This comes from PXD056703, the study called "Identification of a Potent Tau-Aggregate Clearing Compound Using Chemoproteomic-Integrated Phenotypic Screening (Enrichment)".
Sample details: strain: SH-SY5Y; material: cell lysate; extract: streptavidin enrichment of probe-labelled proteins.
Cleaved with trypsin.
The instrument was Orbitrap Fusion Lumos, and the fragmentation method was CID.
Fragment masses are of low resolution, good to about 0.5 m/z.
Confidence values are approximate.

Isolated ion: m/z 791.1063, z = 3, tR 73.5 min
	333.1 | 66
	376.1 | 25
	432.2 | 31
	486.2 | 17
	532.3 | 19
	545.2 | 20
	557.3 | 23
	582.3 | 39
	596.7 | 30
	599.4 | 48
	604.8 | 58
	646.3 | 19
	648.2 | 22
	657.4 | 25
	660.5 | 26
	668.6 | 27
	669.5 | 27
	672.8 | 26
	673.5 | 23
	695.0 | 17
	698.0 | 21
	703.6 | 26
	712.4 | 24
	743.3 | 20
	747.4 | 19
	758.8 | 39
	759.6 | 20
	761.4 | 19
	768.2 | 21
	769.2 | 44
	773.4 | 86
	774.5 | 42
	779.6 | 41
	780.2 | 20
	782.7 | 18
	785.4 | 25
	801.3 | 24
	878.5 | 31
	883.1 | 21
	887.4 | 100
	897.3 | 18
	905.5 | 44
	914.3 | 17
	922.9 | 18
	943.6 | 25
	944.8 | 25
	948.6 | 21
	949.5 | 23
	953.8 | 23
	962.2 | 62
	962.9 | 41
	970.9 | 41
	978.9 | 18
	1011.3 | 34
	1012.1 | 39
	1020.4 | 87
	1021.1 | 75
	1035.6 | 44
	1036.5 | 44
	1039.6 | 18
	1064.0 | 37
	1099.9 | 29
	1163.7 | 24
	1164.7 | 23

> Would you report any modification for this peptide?
Yep: a TMT 6/10/11-plex tag on K2.

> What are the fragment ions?
333.1 y3 +SAR | 432.2 y4 +V | 545.2 y5 +L | 673.5 y6 +Q | 801.3 y7 +Q | 948.6 y8 +F | 1035.6 y9 +S | 1163.7 y10 +Q | 582.3 y10^2 | 646.3 y11^2 +Q | 887.4 y15^2 | 943.6 y16^2 +L | 486.2 b2 +QK(tmt) | 599.4 b3 +L | 604.8 b8^2 | 712.4 b10^2 +QS | 914.3 b13^2 +FQQ | 970.9 b14^2 +L | 1020.4 b15^2 +V | 1064.0 b16^2 +S | 785.4 precursor-H2O^3

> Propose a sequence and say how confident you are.
QK(tmt)LPQQQQQSFQQLVSAR (prob. 99%)

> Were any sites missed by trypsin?
Yes; the enzyme missed 1, after K2.